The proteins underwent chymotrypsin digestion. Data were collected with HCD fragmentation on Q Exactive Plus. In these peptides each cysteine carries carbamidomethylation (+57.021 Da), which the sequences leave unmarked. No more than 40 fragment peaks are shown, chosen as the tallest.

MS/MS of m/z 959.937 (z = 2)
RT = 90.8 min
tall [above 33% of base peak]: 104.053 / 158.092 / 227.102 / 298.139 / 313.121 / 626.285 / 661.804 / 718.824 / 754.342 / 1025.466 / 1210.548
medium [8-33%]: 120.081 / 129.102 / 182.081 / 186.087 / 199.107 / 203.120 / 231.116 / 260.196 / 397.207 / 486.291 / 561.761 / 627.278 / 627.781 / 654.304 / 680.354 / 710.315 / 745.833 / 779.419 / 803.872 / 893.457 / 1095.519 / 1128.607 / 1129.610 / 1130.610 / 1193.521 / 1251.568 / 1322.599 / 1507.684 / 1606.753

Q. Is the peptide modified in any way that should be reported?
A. No modifications to list.

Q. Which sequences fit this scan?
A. {"NAPIFHVNSDDPEAVMY": "firm"}

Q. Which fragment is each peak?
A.
104.053	imm M
120.081	imm F
158.092	a2+
182.081	y1+
186.087	b2+
199.107	internal-PE-CO
203.120	internal-VM-CO
227.102	internal-PE
231.116	internal-VM
298.139	internal-PEA
313.121	y2+
397.207	internal-PEAV
654.304	b12++
680.354	b6+
710.315	b13-NH3++
718.824	b13++
745.833	b14-NH3++
754.342	b14++
779.419	b7+
803.872	b15++
893.457	b8+
1095.519	b10+
1193.521	b11-NH3+
1210.548	b11+
1507.684	b14+
1606.753	b15+

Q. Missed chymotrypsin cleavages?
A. 1 left uncut: after F5.

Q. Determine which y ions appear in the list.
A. y1 and y2.